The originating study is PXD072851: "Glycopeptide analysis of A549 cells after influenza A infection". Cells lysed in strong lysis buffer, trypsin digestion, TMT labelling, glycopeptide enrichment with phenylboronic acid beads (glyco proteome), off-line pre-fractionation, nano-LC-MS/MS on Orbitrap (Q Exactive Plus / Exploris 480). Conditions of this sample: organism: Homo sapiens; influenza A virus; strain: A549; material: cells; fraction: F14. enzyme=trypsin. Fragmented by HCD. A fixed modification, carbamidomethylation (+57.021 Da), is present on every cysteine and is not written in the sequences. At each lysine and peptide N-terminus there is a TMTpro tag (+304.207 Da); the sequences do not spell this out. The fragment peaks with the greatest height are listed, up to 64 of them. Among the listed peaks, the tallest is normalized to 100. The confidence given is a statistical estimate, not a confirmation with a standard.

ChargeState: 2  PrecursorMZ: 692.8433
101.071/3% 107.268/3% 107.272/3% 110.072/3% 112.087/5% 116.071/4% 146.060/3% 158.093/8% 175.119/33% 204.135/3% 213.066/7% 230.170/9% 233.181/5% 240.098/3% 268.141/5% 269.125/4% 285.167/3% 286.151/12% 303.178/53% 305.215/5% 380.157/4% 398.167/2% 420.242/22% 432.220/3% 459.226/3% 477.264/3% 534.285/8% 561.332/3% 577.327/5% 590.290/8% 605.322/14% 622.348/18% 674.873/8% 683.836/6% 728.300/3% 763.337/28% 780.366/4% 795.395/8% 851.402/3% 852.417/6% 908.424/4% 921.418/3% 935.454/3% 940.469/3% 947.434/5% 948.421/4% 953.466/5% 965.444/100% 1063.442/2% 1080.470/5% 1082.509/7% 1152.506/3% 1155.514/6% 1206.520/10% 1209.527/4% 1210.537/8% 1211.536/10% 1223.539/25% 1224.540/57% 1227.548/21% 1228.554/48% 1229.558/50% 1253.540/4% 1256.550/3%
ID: DGGAW(+3.99)GTEQR
Probability: 90%
Lower-ranked matches: -
Modified residues: oxidation to kynurenine on W5
Molecular formula: C51[13C]7H90N16[15N]2O21
Precursor mass error: +1.2 ppm
Share of listed intensity explained: 51%
Bonds covered: 9 of 9
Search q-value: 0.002
Protein: Galectin-1 (LGALS1, P09382)
Peak identities: 175.119 = y1 | 303.178 = y2 | 432.220 = y3 | 590.290 = y5 | 780.366 = y6 | 851.402 = y7 | 908.424 = y8 | 965.444 = y9 | 420.242 = b1 | 477.264 = b2 | 534.285 = b3 | 605.322 = b4 | 795.395 = b5 | 852.417 = b6 | 953.466 = b7 | 1082.509 = b8 | 158.093 = y1-17 | 285.167 = y2-18 | 286.151 = y2-17 | 763.337 = y6-17 | 947.434 = y9-18 | 948.421 = y9-17 | 935.454 = b7-18 | 577.327 = a4 | 683.836 = precursor-18^2 | 101.071 = imm Q | 112.087 = imm R-17 | 305.215 = tag ion